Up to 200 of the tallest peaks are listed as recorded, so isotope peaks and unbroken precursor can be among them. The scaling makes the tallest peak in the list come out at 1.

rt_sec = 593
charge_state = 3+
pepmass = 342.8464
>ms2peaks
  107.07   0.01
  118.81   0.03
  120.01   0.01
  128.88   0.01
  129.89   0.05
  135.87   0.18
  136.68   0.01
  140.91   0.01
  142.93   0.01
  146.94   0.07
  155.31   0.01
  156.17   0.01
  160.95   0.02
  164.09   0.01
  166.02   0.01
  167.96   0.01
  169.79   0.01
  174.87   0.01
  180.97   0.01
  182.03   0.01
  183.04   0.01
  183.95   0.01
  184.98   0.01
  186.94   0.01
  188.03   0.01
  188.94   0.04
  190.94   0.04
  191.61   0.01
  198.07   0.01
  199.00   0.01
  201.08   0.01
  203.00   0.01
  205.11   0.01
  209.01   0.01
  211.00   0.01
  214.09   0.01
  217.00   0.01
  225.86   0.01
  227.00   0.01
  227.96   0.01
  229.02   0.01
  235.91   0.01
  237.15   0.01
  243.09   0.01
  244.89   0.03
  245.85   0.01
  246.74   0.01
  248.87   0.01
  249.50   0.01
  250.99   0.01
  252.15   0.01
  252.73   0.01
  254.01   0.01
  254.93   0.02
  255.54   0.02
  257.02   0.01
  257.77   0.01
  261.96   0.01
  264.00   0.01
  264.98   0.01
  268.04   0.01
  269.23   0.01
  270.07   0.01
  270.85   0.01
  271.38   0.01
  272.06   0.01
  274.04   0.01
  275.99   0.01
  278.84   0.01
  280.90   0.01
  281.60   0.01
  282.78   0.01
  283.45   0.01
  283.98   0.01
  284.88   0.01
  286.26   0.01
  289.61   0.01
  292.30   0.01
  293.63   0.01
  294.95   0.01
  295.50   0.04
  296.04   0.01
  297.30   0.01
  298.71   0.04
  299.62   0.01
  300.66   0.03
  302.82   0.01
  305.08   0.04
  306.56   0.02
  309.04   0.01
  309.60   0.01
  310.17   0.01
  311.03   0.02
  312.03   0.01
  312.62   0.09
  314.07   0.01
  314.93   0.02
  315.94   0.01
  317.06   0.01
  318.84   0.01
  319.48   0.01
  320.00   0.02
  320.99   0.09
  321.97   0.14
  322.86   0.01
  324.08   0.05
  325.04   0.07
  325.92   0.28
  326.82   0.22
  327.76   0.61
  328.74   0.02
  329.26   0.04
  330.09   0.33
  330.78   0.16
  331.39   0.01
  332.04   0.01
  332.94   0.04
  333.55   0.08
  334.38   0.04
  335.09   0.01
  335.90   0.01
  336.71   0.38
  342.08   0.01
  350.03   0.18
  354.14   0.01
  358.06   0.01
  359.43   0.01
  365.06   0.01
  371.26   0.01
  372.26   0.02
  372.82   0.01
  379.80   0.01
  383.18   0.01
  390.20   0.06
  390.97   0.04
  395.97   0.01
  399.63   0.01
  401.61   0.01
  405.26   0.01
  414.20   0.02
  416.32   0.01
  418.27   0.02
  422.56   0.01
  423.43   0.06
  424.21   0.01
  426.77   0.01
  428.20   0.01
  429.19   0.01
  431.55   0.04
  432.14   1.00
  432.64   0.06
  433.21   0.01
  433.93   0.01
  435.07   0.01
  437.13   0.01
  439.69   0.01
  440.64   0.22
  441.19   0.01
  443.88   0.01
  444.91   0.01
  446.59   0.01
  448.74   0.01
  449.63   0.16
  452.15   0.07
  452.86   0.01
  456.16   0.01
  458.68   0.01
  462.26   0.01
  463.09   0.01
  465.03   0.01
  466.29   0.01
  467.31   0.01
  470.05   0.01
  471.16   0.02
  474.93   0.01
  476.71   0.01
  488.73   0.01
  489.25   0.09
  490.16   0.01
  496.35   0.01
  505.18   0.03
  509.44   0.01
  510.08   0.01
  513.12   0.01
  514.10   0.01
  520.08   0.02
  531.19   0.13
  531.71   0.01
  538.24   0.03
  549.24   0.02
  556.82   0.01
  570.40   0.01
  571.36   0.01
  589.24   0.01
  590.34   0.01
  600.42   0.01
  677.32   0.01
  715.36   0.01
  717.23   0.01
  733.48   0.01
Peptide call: YWSTVKDK 99%
Modifications: none
Elemental formula: C48H71N11O14
Monoisotopic mass: 1025.5182 Da
Precursor mass error: -0.8 ppm
Explained intensity: 41%
Bonds covered: 5 of 7
Protein match: Apolipoprotein C-III (APOC3, P02656)
Residues: 73-80
Taxon: Homo sapiens
Cleavage: one end was not made by the enzyme
Fragment ions: y_1 (146.94) | y_3 (390.20) | y_4 (489.25) | y_7++ (432.14) | b_2 (350.03) | b_4 (538.24) | b_7++ (440.64) | y_6-H2O++ (330.09) | a_2 (321.97) | parent-H2O+++ (336.71) | imm(Y) (135.87) | y_4 isotope (490.16)

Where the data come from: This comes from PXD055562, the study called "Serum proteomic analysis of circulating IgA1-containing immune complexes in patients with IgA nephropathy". Organism: Homo sapiens. enzyme=trypsin. Instrument of acquisition: LTQ Orbitrap Velos. Fragment masses are of low resolution, good to about 0.5 m/z.